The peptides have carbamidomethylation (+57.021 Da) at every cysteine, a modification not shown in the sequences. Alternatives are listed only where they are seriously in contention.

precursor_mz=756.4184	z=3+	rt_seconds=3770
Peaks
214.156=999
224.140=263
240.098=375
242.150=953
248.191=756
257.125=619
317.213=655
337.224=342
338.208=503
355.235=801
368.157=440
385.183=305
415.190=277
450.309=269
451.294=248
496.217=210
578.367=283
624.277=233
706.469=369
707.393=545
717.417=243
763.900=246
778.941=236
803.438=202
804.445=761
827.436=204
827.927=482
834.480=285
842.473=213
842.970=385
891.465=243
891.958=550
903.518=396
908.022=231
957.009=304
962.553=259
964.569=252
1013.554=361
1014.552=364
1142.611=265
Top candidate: QLLLQQQQQQQVSGLK(+4.03)S(+79.97)PK(+4.03)
Confidence: 90%
Monoisotopic mass: 2266.2286 Da
Mass error: +2.1 ppm
Explained intensity: 81%
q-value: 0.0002
Protein: Forkhead box protein P1 (FOXP1, Q9H334)
Protein positions: 67-85
Neutral mass: 2266.233 Da
Peak labels:
214.16: a2
224.14: b2-18
242.15: b2
248.19: y2
257.13: int(QQ)
317.21: y3-98
337.22: b3-18
338.21: b3-17
355.24: b3
385.18: int(QQQ)
415.19: y3
450.31: b4-18
451.29: b4-17
578.37: b5-18
706.47: y7-98
717.42: y6
763.90: y13-17^2
804.45: y7
827.44: y14-18^2
827.93: y14-17^2
834.48: b7-18
891.47: y15-18^2
891.96: y15-17^2
903.52: y8
908.02: y16-98^2
957.01: y16^2
964.57: y17-98^2
1013.55: y17^2
1014.55: y9-17
1142.61: y10-17

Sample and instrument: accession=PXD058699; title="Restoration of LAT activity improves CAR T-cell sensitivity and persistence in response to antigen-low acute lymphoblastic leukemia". Sample from Homo sapiens. Sample details: strain: Jurkat (CD22BBz CAR clone) co-incubated with NALM6; material: cells; time: 15 min co-incubation; extract: phosphopeptides (TiO2 and Fe-NTA enrichment); fraction: high pH fraction 11. The digesting enzyme was trypsin. Fragment spectra were generated by HCD and measured on Q Exactive HF-X.